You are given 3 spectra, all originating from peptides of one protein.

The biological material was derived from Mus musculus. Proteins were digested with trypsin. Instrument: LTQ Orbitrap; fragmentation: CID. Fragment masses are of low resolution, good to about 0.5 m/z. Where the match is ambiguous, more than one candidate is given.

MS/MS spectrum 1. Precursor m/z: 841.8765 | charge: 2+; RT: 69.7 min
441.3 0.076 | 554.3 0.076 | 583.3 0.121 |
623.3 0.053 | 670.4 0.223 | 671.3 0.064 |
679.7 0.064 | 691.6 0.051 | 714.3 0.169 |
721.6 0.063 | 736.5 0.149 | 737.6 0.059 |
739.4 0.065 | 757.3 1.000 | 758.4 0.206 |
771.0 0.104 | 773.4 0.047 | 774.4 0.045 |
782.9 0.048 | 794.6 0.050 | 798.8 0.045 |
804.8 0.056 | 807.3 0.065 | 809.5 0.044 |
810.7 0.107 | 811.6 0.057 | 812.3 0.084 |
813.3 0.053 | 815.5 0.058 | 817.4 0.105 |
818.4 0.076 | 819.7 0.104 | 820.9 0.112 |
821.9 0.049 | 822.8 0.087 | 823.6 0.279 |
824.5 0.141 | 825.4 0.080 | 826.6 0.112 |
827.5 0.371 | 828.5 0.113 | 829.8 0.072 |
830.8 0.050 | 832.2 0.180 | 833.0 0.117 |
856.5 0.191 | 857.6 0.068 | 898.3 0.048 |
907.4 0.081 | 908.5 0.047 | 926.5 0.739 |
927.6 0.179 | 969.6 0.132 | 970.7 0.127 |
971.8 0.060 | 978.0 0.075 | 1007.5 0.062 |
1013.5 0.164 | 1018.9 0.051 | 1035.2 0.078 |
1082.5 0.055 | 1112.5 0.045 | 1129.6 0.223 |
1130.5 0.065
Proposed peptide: (pyro)-QDVDLC(cam)LVSSC(cam)EFK (0.99)
Matched peaks: b(4) = 441.3; b(5) = 554.3; y(4) = 583.3; y(5) = 670.4; y(5) M+1 = 671.3; b(6) = 714.3; y(6)-18 = 739.4; y(6) = 757.3; y(6) M+1 = 758.4; b(7)-18 = 809.5; b(7) = 827.5; b(7) M+1 = 828.5; y(7) = 856.5; y(7) M+1 = 857.6; b(8) = 926.5; b(8) M+1 = 927.6; y(8) = 969.6; b(9) = 1013.5; b(10)-18 = 1082.5; y(9)-17 = 1112.5; y(9) = 1129.6; y(9) M+1 = 1130.5

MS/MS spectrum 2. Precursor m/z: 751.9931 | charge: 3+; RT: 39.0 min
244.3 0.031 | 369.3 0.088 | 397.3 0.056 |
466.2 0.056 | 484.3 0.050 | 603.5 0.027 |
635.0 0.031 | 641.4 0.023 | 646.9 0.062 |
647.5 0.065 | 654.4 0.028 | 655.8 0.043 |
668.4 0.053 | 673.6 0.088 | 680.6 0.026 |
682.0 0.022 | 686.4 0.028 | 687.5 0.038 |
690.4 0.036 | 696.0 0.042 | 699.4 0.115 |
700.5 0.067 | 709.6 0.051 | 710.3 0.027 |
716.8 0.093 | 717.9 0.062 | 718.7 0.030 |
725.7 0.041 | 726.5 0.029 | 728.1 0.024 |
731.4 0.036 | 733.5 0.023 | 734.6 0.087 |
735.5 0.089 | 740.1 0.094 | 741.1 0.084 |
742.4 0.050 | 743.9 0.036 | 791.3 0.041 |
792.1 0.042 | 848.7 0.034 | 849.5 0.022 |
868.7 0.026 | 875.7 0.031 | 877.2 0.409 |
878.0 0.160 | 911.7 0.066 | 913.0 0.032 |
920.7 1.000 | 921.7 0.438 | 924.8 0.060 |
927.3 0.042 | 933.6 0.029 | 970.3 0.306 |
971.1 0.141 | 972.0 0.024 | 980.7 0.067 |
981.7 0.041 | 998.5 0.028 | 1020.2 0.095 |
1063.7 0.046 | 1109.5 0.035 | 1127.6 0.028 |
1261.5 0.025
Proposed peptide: ESVVSGDDRAEEDM(ox)DDVLEK (0.99)
Matched peaks: b(4)-18 = 397.3; b(5)-18 = 484.3; y(5) = 603.5; y(12)^2 = 733.5; y(15)^2 = 877.2; y(16)^2 = 920.7; y(17)^2 = 970.3; b(10)-18 = 998.5; y(9) = 1109.5

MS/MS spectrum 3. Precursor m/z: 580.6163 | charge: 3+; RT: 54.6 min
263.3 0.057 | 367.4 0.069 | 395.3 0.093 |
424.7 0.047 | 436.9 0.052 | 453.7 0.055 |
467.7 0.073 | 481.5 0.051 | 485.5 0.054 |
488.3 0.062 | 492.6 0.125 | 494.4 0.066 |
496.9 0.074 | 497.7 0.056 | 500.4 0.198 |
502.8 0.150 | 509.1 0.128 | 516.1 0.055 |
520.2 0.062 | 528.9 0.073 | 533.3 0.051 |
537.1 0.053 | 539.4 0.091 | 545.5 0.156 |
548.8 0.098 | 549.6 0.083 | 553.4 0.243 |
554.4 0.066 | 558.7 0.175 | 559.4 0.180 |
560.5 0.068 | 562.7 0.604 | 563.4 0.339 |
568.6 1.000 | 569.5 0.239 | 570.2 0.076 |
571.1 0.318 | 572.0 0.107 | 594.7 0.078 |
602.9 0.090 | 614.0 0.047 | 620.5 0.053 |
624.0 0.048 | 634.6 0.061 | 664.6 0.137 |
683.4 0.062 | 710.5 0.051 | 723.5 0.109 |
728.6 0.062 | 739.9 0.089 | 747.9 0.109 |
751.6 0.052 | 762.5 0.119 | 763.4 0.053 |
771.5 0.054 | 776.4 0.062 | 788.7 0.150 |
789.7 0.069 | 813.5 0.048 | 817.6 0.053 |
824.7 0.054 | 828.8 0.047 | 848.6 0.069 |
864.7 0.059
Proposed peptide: ESPVSDLTSTGLYQDK (0.99)
Matched peaks: b(4)-18 = 395.3; b(5) = 500.4; y(4) = 553.4; y(4) M+1 = 554.4; y(10)^2 = 563.4; y(12)^2 = 664.6; b(7)-18 = 710.5; y(6) = 723.5; b(14)^2 = 739.9; y(14)^2 = 762.5; b(15)-18^2 = 788.7

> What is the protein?
Microtubule-associated protein 1B (Map1b, P14873).